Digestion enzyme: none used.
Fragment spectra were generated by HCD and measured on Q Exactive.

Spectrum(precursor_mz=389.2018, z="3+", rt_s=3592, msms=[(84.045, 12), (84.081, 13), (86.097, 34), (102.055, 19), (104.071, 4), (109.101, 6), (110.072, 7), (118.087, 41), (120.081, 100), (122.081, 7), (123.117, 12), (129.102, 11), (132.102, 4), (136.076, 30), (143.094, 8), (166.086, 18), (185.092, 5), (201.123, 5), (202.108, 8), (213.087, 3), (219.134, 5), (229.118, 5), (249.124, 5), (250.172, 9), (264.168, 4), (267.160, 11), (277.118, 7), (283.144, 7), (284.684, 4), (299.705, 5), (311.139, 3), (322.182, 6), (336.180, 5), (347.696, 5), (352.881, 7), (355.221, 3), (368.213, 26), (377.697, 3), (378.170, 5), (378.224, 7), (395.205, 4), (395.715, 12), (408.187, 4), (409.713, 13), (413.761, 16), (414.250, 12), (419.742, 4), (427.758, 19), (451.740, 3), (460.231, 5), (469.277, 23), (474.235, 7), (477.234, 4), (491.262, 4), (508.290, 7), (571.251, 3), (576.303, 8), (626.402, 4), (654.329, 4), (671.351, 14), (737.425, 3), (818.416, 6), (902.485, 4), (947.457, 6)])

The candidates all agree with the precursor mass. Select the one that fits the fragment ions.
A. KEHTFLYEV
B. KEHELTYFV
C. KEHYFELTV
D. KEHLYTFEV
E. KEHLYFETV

E, peptide KEHLYFETV. How many b and y ions does each candidate match? 3 for A, 2 for B, 5 for C, 6 for D and 10 for E.

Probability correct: 99%
Peak annotations: y1 118.087, y2 219.134, b3 395.205, b4 508.290, b5 671.351, b5^2+ 336.180, b6 818.416, b6^2+ 409.713, b7 947.457, b7^2+ 474.235, y2-H2O 201.123, y4-H2O 477.234, b4-NH3 491.262, b5-NH3 654.329, internal FE-CO 249.124, internal FE 277.118, internal YF-CO 283.144, internal YF 311.139, immonium E-H2O 84.045, immonium K-NH3 84.081, immonium L/I 86.097, immonium E 102.055, immonium H 110.072, immonium F 120.081, immonium Y 136.076